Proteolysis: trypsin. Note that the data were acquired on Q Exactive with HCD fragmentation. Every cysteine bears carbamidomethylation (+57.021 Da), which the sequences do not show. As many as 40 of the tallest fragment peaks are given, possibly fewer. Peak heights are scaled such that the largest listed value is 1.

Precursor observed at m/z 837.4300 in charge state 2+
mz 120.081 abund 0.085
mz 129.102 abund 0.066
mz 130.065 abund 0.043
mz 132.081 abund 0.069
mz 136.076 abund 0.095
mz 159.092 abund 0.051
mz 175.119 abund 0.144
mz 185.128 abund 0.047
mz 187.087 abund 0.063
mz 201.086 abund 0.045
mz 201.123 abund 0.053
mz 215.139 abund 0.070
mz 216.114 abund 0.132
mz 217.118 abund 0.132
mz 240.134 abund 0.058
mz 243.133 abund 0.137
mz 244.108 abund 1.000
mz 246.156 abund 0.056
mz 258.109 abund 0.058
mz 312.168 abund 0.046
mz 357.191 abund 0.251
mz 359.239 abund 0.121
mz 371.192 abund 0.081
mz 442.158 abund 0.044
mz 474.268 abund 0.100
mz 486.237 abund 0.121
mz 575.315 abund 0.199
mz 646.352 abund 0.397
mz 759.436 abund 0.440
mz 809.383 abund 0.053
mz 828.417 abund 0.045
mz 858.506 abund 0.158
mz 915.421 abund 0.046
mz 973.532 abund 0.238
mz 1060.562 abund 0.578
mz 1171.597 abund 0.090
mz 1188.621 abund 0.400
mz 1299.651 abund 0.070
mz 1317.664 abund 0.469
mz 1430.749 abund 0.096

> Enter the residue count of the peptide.
Residue count: 15.

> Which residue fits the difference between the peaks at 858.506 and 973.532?
Spacing 115.026 -> aspartate (D), residue mass 115.027.

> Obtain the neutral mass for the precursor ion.
The calculation (m/z − 1.00728) × 2 returns 1672.845 Da.

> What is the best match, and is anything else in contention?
{"GWIEQSDVLATDLAR": "99%"}

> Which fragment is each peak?
159.092: imm W
175.119: y1
185.128: int. LA
215.139: int. IE-CO
216.114: a2
243.133: int. IE
244.108: b2
246.156: y2
258.109: int. EQ
357.191: b3
359.239: y3
371.192: int. IEQ
474.268: y4
486.237: b4
575.315: y5
646.352: y6
759.436: y7
828.417: p-H2O 2+
858.506: y8
915.421: b8
973.532: y9
1060.562: y10
1171.597: y11-NH3
1188.621: y11
1299.651: y12-H2O
1317.664: y12
1430.749: y13

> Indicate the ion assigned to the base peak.
Peak m/z 244.108 -> b2: the first 2 residues (GW), charge 1+.

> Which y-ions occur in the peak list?
y1, y2, y3, y4, y5, y6, y7, y8, y9, y10, y11, y12 and y13.